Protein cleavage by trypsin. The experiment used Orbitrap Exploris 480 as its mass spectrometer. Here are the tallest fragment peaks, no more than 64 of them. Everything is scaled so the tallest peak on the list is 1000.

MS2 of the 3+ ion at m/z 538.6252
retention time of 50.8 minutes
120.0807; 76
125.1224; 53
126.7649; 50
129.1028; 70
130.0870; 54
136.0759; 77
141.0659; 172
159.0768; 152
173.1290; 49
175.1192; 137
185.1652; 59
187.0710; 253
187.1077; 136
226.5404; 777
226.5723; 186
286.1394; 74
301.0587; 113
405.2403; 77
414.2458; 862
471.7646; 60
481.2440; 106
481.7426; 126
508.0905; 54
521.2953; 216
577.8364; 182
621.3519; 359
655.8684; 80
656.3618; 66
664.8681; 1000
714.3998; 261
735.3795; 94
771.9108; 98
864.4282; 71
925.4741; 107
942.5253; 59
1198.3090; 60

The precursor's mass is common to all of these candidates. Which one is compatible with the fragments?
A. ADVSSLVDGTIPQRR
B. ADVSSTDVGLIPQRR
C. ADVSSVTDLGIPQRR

Option A. Matched fragment ions of the b and y series: 12 for A, 8 for B and 8 for C.

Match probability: 99%
Fragment matches: 159.0768 -> a2, 175.1192 -> y1, 187.0710 -> b2, 187.1077 -> int VS, 286.1394 -> b3, 405.2403 -> y7-H2O²⁺, 414.2458 -> y7²⁺, 471.7646 -> y8²⁺, 521.2953 -> y9²⁺, 577.8364 -> y10²⁺, 621.3519 -> y11²⁺, 655.8684 -> y12-H2O²⁺, 656.3618 -> y12-NH3²⁺, 664.8681 -> y12²⁺, 714.3998 -> y13²⁺, 771.9108 -> y14²⁺, 925.4741 -> y8-NH3, 942.5253 -> y8